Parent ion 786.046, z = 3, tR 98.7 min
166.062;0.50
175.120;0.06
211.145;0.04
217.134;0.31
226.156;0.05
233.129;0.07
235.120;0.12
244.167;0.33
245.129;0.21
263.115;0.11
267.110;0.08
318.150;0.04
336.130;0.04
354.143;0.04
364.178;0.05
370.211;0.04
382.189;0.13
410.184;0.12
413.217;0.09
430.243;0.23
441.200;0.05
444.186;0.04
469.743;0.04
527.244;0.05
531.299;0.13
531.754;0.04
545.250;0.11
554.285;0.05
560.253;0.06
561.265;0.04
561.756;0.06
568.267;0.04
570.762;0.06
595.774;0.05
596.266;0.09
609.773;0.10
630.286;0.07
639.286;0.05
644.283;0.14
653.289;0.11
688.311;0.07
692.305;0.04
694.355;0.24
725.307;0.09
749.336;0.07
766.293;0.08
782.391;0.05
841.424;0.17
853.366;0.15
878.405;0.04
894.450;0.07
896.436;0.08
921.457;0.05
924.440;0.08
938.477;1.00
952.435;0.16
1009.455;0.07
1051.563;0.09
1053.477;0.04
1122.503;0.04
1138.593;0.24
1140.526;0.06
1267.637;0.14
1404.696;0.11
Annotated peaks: 175.12: y(1) +R, 430.24: y(4) +PTG, 694.36: y(6) +YT, 841.42: y(7) +F, 938.48: y(8) +P, 469.74: y(8)++, 1051.56: y(9) +L, 1138.59: y(10) +S, 1267.64: y(11) +E, 1404.70: y(12) +H, 166.06: b(1) +(fo)-H, 263.12: b(2) +P, 410.18: b(3) +F, 596.27: b(4) +W, 725.31: b(5) +E, 853.37: b(6) +Q, 952.44: b(7) +V, 545.25: b(8)++ +H, 609.77: b(9)++ +E, 653.29: b(10)++ +S, 413.22: y(4)-NH3, 921.46: y(8)-NH3, 644.28: b(10)-H2O++, 235.12: a(2), 382.19: a(3), 568.27: a(4), 924.44: a(7), 211.15: int. LP, 217.13: int. PF-CO, 245.13: int. PF, 267.11: int. HE, 336.13: int. HES-H2O, 354.14: int. HES, 444.19: int. WEQ, 560.25: int. PFWE, 688.31: int. PFWEQ
Possible sequences:
1) (fo)-HPFWEQVHESLPFYTPTGR [0.45]
2) (fo)-HPFWEQVHESIPFYTPTGR [0.45]
Mass alone cannot separate the I and L versions.

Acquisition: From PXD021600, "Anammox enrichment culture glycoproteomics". The study's record names Candidatus Kuenenia stuttgartensis and Candidatus Brocadia sapporoensis. The sample: material: enrichment culture biomass. The sample was digested using trypsin. The instrument in this experiment was Q Exactive; ions were fragmented by HCD.